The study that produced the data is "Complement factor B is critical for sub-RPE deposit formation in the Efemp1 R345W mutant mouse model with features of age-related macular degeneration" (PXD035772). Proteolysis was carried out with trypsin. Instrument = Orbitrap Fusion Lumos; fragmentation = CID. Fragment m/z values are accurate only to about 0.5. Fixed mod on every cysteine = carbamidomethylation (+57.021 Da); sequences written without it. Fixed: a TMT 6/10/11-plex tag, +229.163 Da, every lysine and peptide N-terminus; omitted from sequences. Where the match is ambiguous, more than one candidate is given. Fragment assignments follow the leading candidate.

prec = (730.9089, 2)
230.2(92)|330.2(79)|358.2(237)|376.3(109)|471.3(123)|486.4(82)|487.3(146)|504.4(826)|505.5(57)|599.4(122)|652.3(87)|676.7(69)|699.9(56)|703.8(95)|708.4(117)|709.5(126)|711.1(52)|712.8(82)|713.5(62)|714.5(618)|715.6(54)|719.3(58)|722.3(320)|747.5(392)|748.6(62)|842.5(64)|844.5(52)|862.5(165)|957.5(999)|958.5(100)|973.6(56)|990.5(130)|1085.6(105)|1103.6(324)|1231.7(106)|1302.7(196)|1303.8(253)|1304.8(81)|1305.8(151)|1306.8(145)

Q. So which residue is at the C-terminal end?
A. Residue: lysine (K).

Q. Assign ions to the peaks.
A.
376.3,y1
504.4,y2
747.5,y4
862.5,y5
990.5,y6
1103.6,y7
358.2,b1
471.3,b2
599.4,b3
714.5,b4
842.5,b5
957.5,b6
1085.6,b7
486.4,y2-18
487.3,y2-17
844.5,y5-18
973.6,y6-17
330.2,a1
722.3,p-18(2+)
505.5,y2 13C
715.6,b4 13C
748.6,y4 13C
958.5,b6 13C

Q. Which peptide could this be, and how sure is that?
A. QLQDQDQK
Estimated confidence: confident